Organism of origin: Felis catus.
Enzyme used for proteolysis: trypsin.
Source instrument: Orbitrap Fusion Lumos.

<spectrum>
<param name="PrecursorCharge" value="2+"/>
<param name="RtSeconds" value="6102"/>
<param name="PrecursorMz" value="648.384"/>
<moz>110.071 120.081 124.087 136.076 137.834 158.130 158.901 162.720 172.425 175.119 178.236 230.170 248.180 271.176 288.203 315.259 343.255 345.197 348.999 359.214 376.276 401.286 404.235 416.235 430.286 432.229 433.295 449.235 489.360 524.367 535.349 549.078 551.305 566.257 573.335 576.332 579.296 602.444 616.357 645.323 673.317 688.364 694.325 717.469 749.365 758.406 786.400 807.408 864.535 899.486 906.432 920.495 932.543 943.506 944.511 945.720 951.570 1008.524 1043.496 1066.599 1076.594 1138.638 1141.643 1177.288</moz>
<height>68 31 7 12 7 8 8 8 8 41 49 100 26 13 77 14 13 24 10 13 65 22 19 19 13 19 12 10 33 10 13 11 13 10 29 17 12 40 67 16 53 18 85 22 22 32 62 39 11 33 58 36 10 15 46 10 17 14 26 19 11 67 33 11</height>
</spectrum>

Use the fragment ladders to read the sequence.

The precursor at m/z 648.384 with charge 2+ has a neutral mass of 1294.753 Da.

Stepping through the y ions from the C-terminus, beginning from water plus a proton (19.018):
y1 376.276: +357.258 = K(+229.16)
y2 489.360: +113.084 = L/I
y3 602.444: +113.084 = L/I
y4 717.469: +115.025 = D
y5 864.535: +147.066 = F
y6 951.570: +87.035 = S
The last y ion falls 344.19 short of MH+, which corresponds to D with the terminal +229.16

b series, N-terminal end first, starting from the mass of a proton (1.007):
b1 345.197: +344.190 = D with the terminal +229.16
b2 432.229: +87.032 = S
b3 579.296: +147.067 = F
b4 694.325: +115.029 = D
b5 807.408: +113.083 = L/I
b6 920.495: +113.087 = L/I
Going from the last b ion to the whole peptide (MH+ minus water): 357.26 = K(+229.16)

The spectrum matches (tmt)-DSFDIIK(tmt), whose calculated mass is 1294.754 Da. The steps do not tell L from I, so the letters chosen there are not shown by the ladders.

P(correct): 0.99
Ion assignments:
- 120.081: immonium F
- 230.170: cleaved tag
- 345.197: b1
- 376.276: y1
- 404.235: a2
- 432.229: b2
- 489.360: y2
- 551.305: a3
- 579.296: b3
- 602.444: y3
- 694.325: b4
- 717.469: y4
- 807.408: b5
- 864.535: y5
- 920.495: b6
- 951.570: y6